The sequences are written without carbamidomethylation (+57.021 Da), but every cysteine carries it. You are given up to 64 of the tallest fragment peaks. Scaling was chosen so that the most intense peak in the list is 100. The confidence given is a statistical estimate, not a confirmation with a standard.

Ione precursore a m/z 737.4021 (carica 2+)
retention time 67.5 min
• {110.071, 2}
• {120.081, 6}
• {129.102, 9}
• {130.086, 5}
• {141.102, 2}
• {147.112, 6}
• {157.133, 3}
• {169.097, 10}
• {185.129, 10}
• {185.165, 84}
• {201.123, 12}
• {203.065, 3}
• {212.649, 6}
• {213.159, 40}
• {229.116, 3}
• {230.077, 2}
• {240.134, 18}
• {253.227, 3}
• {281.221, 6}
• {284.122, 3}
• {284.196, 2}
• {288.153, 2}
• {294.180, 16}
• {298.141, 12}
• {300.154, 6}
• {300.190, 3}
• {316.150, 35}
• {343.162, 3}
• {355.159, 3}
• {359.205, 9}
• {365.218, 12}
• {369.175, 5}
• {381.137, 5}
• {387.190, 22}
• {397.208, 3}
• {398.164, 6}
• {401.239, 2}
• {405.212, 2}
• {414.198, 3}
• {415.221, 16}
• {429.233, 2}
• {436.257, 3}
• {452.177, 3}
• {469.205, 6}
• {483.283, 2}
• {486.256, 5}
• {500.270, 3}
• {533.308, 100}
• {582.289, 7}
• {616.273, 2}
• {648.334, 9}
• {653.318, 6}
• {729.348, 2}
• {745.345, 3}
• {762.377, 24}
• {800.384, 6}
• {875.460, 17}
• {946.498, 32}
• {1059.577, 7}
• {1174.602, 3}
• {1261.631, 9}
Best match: none found

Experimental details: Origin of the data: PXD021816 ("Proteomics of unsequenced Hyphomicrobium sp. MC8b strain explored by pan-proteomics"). Taxonomy: Hyphomicrobium sp. MC8b. Conditions of this sample: strain: MC8b; material: cells; medium: mineral minimal medium; time: exponential phase; genome: PRJEB40967. Enzyme: trypsin. The spectra were recorded on Q Exactive HF.